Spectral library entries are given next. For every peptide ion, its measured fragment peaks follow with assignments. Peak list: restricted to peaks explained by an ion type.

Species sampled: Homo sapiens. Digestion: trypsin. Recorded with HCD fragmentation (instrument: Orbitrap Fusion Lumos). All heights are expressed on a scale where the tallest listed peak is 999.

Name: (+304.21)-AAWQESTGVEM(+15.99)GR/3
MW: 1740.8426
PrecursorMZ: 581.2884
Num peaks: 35
159.092 463 imm(W)
175.119 26 y(1)
232.140 41 y(2)
240.098 25 internal QE-18
258.109 59 internal QE
258.124 33 internal AW
315.145 50 internal WQ
315.178 68 y(3)-64
348.257 26 a(1)
376.252 230 b(1)
379.176 59 y(3)
419.294 40 a(2)
444.220 102 y(4)-64
447.289 999 b(2)
508.219 178 y(4)
543.289 74 y(5)-64
546.243 21 y(10)-18(2+)
600.310 302 y(6)-64
605.374 120 a(3)
607.287 70 y(5)
633.369 468 b(3)
664.309 270 y(6)
701.358 196 y(7)-64
733.432 28 a(4)
761.427 190 b(4)
765.356 131 y(7)
788.389 273 y(8)-64
852.387 185 y(8)
890.469 78 b(5)
917.432 213 y(9)-64
959.491 27 b(6)-18
963.419 31 y(9)-18
981.430 127 y(9)
1045.490 24 y(10)-64
1092.461 21 y(10)-17
Confidence: 0.99

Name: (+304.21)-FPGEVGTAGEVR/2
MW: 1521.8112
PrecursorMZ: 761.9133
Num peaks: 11
175.119 354 y(1)
274.187 399 y(2)
305.215 252 intact tag
424.289 492 a(1)
452.283 999 b(1)
460.252 93 y(4)
689.359 86 y(7)
735.400 143 b(4)
788.425 133 y(8)
834.469 86 b(5)
1071.543 715 y(11)
Confidence: 0.99

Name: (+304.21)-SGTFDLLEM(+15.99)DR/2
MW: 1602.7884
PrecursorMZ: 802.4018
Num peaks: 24
175.119 114 y(1)
273.120 13 y(2)-17
290.146 19 y(2)
305.215 20 intact tag
373.183 36 y(3)-64
392.247 29 b(1)
437.182 16 y(3)
550.316 21 b(3)
669.390 15 a(4)
697.385 14 b(4)
728.394 144 y(6)-64
770.403 999 prec-64(2+)
792.392 55 y(6)
812.412 147 b(5)
843.422 12 y(7)-64
925.496 71 b(6)
990.490 13 y(8)-64
1038.580 54 b(7)
1139.627 16 a(8)
1148.558 31 y(10)-64
1167.621 45 b(8)
1365.679 37 b(10)-64
1411.671 13 b(10)-18
1412.672 14 b(10)-18+i
Confidence: 0.99